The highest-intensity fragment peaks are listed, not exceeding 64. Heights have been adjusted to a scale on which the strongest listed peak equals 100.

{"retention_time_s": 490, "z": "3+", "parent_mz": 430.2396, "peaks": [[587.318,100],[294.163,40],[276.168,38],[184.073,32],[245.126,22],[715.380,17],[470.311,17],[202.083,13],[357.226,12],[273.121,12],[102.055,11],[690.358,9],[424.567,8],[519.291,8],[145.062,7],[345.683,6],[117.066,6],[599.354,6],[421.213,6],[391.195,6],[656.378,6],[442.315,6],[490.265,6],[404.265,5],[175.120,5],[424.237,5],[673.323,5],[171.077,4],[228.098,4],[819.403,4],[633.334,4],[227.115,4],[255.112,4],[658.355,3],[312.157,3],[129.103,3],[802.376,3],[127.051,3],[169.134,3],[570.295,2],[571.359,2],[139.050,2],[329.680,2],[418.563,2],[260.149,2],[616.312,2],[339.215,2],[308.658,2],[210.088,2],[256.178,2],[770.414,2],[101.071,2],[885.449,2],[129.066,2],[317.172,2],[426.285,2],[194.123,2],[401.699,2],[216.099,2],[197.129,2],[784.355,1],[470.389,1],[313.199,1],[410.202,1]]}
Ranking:
1. RVTIEGNDKTR - 0.99
PTMs: none; Molecular formula: C52H93N19O19; Calculated monoisotopic mass: 1287.6895 Da; Explained intensity: 36%; From protein: Outer membrane protein assembly factor BamA (bamA, A0A4P6HHS7); Observed mass: 1287.697 Da; Stretches of unproven order: R1-V2
Peaks accounted for:
| m/z | ion |
|---|---|
| 175.12 | y1 |
| 276.17 | y2 |
| 404.27 | y3 |
| 519.29 | y4 |
| 260.15 | y4++ |
| 633.33 | y5 |
| 317.17 | y5++ |
| 690.36 | y6 |
| 345.68 | y6++ |
| 819.40 | y7 |
| 410.20 | y7++ |
| 256.18 | b2 |
| 357.23 | b3 |
| 470.31 | b4 |
| 599.35 | b5 |
| 656.38 | b6 |
| 770.41 | b7 |
| 885.45 | b8 |
| 194.12 | y3-NH3++ |
| 616.31 | y5-NH3 |
| 308.66 | y5-NH3++ |
| 673.32 | y6-NH3 |
| 802.38 | y7-NH3 |
| 339.22 | b3-H2O |
| 442.32 | a4 |
| 571.36 | a5 |
| 424.24 | parent-H2O+++ |
| 424.57 | parent-NH3+++ |
| 102.06 | imm E |
Likely co-fragmented peptide: GSGAPVDTR, charge 2, m/z 430.22; its peaks: b2 145.06, b3 202.08, b4 273.12, y3 391.20, y4 490.27, y5 587.32, y6 658.36, y7 715.38

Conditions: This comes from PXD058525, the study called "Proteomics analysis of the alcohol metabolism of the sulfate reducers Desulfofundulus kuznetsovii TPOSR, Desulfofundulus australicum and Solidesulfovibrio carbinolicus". Conditions of this sample: material: cells; genotype: wild type; treatment: electron donor: methanol; dose: 20 mM; medium: sulfate basal medium with cobalt and vitamin B12; time: mid-exponential phase. The peptides come from proteins digested with trypsin. The fragmentation method was HCD, and the measurements were made on Orbitrap Exploris 480.